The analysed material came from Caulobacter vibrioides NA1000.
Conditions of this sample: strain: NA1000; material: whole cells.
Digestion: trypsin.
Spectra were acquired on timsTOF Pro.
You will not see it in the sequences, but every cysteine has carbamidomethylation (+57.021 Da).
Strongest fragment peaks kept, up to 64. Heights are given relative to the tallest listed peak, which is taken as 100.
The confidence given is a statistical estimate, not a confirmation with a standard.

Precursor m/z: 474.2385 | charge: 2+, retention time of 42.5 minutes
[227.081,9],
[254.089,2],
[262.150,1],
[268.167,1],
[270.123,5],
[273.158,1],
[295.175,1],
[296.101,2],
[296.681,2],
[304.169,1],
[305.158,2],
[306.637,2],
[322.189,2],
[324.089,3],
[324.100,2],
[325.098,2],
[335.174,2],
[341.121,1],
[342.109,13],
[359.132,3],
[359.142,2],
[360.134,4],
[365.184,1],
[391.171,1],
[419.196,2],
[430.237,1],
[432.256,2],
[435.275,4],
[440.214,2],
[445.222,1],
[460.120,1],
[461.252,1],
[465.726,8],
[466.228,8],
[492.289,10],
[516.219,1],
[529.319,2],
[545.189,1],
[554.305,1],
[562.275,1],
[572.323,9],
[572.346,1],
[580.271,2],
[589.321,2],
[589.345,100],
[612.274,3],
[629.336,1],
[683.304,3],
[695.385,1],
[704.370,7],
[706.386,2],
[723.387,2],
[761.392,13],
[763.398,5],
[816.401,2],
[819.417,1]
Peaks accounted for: 322.189 [y2] | 435.275 [y3] | 492.289 [y4] | 589.345 [y5] | 295.175 [y5^2] | 704.370 [y6] | 761.392 [y7] | 359.132 [b3] | 305.158 [y2-NH3] | 572.323 [y5-NH3] | 341.121 [b3-H2O] | 465.726 [p-NH3^2] | 466.228 [p-NH3^2 13C]
Best candidate: WGDPGIFR (very strong)
PTMs: none | Formula: C45H62N12O11 | Calculated mass: 946.4661 Da | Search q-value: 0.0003 | Order not shown by the fragments: F7-R8